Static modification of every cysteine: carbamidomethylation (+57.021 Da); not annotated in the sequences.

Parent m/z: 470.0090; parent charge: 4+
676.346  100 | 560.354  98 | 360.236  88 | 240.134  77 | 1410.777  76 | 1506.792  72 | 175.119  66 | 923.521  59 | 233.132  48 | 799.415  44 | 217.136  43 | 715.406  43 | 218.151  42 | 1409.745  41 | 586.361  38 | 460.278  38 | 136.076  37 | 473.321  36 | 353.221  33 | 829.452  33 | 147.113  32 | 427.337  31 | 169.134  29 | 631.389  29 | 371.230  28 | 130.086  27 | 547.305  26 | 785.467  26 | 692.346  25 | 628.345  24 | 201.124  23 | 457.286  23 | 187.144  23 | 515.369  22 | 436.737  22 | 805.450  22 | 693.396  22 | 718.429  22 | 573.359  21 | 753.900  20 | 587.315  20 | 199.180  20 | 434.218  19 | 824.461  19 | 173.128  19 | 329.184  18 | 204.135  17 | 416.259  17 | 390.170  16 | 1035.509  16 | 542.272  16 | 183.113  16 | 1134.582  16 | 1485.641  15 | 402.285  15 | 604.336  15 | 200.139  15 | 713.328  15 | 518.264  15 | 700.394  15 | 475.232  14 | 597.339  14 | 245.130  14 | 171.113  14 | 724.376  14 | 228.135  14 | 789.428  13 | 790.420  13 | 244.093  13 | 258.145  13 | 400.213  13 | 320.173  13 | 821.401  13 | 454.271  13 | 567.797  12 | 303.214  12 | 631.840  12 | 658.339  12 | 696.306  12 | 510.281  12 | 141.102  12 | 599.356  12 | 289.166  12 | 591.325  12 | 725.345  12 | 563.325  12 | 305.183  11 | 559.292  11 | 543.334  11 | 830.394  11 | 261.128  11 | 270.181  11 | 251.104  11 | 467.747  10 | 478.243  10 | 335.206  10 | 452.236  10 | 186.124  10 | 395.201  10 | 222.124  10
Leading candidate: EKIPFKVDDSSASIGKR 99%
Modified residues: none; Elemental formula: C82H137N23O27; Bonds covered: 14 of 16; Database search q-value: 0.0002; Source protein: glycine--tRNA ligase (GRS1, Q5A2A5); Protein positions: 564-580; Protein's organism: Candida albicans; Order not fixed by the main ion series: E1-K2
Peak annotations:
y(1): 175.119
b(2)-H2O: 240.134
b(2): 258.145
y(2): 303.214
ASIG internal: 329.184
b(3)-H2O: 353.221
y(3): 360.236
b(3): 371.230
y(9)-NH3²⁺: 452.236
y(4): 473.321
y(10)²⁺: 518.264
y(5): 560.354
y(11)²⁺: 567.797
b(5)-H2O: 597.339
y(6): 631.389
y(12)²⁺: 631.840
y(7): 718.429
y(14)²⁺: 753.900
y(8): 805.450
y(10): 1035.509
y(11): 1134.582
y(13): 1409.745
y(14): 1506.792

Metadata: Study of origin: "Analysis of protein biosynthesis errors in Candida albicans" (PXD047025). The sample comes from Candida albicans. The study develops mass spectrometry and bioinformatics pipelines to detect low-level amino acid misincorporation across the Candida albicans proteome. It compares a wild-type strain with an engineered strain that misincorporates leucine at high levels at CUG codons. Each lysate was split into 8 gel fractions, and the fractions were reinjected using exclusion lists. Experimental condition: strain: T0; genotype: wild type; material: cells; medium: YPD; time: exponential phase (OD 1.0-1.5). The peptides result from digestion with trypsin. Measurements were performed with Q Exactive as the instrument.